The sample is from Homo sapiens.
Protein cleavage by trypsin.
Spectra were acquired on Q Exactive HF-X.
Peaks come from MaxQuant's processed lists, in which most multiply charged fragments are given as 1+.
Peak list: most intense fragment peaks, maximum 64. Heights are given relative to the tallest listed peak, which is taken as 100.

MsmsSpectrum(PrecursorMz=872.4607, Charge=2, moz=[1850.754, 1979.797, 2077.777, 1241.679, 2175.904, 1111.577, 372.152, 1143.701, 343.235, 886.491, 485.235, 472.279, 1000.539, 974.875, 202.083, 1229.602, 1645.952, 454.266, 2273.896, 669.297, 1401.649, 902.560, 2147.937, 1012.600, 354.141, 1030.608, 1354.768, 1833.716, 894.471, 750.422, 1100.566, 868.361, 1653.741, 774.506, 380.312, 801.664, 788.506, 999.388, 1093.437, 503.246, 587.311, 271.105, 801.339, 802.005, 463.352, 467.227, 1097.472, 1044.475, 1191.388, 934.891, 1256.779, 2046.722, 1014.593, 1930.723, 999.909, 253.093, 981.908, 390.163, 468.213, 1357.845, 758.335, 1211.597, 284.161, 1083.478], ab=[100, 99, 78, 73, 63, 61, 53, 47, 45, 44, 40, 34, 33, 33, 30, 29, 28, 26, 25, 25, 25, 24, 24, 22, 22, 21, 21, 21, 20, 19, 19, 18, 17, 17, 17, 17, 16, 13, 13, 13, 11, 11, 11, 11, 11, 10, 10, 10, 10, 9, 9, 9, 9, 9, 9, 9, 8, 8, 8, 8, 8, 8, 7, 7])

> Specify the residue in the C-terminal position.
The residue is lysine (K).

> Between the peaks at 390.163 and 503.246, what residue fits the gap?
Observed 113.083, residue mass 113.084, matched to leucine or isoleucine (L/I).

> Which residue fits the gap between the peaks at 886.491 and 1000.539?
Measured gap 114.048 versus residue mass 114.043: a match to asparagine (N).

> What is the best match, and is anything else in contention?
{"NSSTIIQNPVET(+79.97)PK(+4.03)K(+4.03)": 0.99}

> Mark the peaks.
- 380.31: y3
- 886.49: y7
- 1000.54: y8
- 1241.68: y10
- 1354.77: y11
- 202.08: b2
- 390.16: b4
- 503.25: b5
- 463.35: y4-H3PO4
- 788.51: y7-H3PO4
- 902.56: y8-H3PO4
- 1030.61: y9-H3PO4
- 1111.58: y9-NH3
- 1143.70: y10-H3PO4
- 1256.78: y11-H3PO4
- 1357.85: y12-H3PO4
- 271.11: b3-H2O
- 372.15: b4-H2O
- 485.24: b5-H2O

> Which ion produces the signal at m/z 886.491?
The ion at m/z 886.491 is y7, corresponding to the last 7 residues (PVETPKK), charge 1+.